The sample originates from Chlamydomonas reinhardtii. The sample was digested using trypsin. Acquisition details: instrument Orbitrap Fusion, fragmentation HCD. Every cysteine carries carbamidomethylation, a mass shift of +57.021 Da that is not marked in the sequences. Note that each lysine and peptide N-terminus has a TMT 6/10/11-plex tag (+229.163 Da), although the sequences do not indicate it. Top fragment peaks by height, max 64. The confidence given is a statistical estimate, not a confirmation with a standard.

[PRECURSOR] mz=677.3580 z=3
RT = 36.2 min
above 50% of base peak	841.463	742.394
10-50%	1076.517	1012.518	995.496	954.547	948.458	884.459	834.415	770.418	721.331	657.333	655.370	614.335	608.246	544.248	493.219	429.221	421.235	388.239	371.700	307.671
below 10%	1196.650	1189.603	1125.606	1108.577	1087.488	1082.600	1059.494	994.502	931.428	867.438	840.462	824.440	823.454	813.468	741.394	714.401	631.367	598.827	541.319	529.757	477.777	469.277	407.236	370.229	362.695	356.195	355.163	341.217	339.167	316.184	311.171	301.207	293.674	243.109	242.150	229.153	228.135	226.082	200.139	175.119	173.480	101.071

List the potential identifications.
ASPEQVLQNLLDGNM[+15.9949]R
How sure: 0.99

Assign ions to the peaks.
- 101.071: immonium Q
- 175.119: y1
- 200.139: int(QV-CO)
- 228.135: int(QV)
- 242.150: int(LQ)
- 243.109: int(QN)
- 301.207: b1
- 341.217: int(QVL)
- 355.163: int(PEQ)
- 356.195: int(LQN)
- 370.229: b2-H2O
- 388.239: b2
- 429.221: y4-CH4SO
- 469.277: int(QVLQ)
- 493.219: y4
- 529.757: y9-H2O^2
- 544.248: y5-CH4SO
- 608.246: y5
- 614.335: b4
- 657.333: y6-CH4SO
- 714.401: a5
- 721.331: y6
- 742.394: b5
- 770.418: y7-CH4SO
- 813.468: a6
- 823.454: b6-H2O
- 824.440: b6-NH3
- 834.415: y7
- 841.463: b6
- 884.459: y8-CH4SO
- 931.428: y8-NH3
- 948.458: y8
- 954.547: b7
- 1012.518: y9-CH4SO
- 1059.494: y9-NH3
- 1076.517: y9
- 1082.600: b8
- 1125.606: y10-CH4SO
- 1189.603: y10
- 1196.650: b9